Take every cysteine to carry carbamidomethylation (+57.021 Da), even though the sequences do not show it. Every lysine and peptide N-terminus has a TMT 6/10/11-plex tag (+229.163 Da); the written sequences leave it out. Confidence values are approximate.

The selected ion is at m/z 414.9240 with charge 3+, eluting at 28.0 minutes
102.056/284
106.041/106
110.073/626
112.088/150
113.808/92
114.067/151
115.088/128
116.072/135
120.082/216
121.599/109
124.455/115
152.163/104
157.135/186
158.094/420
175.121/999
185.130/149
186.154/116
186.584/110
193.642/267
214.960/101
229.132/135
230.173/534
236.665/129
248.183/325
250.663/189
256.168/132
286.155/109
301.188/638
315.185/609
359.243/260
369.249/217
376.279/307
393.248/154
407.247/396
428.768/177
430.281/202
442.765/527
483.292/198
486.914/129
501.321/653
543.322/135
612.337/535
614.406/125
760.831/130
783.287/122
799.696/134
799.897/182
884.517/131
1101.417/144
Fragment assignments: 175.121 y1 +R | 359.243 y3 +LA | 430.281 y4 +A | 501.321 y5 +A | 614.406 y6 +L | 193.642 b1++ +R | 250.663 b2++ +N | 315.185 b3++ +E | 407.247 b5++ +LA | 884.517 b6 +A | 442.765 b6++ | 158.094 y1-NH3 | 229.132 y2-NH3 | 483.292 b2-NH3 | 612.337 b3-NH3 | 157.135 int. LA-CO | 185.130 int. LA | 256.168 int. LAA | 102.056 imm E | 112.088 imm R-NH3 | 230.173 intact tag
Peptide matches:
- RNELAALAR (99%)
Modifications: only the fixed ones
Chemical formula: C50[13C]4H96N17[15N]O15
Theoretical neutral mass: 1241.7407 Da
Precursor mass error: +7.6 ppm
Bond coverage: 7 of 8
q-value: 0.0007
From protein: Podocan (Podn, Q7TQ62)
Location: 461-469

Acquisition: Recorded for this sample: organism: Mus musculus; material: skin; treatment: vehicle (propylene glycol, ethanol, water); time: 1 week; fraction: 4. Proteolytic enzyme: trypsin. Acquisition details: instrument Q Exactive, fragmentation HCD.